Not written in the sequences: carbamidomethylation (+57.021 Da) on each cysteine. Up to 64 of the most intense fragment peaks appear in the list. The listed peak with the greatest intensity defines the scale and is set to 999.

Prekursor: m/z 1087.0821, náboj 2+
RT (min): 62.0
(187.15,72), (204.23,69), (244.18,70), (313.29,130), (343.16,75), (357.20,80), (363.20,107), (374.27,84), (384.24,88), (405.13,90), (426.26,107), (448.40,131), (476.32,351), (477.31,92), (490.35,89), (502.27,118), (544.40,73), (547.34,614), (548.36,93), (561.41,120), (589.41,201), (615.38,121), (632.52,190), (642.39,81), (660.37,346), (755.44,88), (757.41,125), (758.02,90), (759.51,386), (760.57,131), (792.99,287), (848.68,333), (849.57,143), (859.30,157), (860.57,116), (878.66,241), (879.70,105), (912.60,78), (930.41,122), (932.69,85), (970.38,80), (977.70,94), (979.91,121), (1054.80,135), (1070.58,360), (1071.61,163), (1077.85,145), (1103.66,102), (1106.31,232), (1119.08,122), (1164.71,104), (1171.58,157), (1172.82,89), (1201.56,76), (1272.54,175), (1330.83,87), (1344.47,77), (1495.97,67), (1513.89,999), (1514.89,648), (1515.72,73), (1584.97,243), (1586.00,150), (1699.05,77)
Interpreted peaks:
mz,ion
490.35,y4
759.51,y7 +PAT
860.57,y8 +T
1070.58,y10 +PL
1171.58,y11 +T
1272.54,y12 +T
1513.89,y15 +PSG
1584.97,y16 +A
792.99,y16(2+)
313.29,b4
476.32,b5 +Y
589.41,b6 +L
660.37,b7 +A
757.41,b8 +P
1103.66,b12
1495.97,y15-H2O
642.39,b7-H2O
448.40,a5
561.41,a6
632.52,a7
477.31,b5 13C
760.57,y7 13C
1071.61,y10 13C
1514.89,y15 13C
1586.00,y16 13C
Candidate sequences: {"AIGAYLAPSGTTPLTPATQSQK": "secure"}
Molecular formula: C96H157N25O32; Calculated monoisotopic mass: 2172.1426 Da; Share of listed intensity explained: 55%; Bonds covered: 11 of 21; Observed mass: 2172.150 Da; Termini: one end was not made by the enzyme

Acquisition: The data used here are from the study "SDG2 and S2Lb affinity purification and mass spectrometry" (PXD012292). Biological source: Arabidopsis thaliana. The digest was prepared with trypsin. What were the spectra measured on? Orbitrap Fusion. The fragment scans are low resolution (about ±0.5 m/z).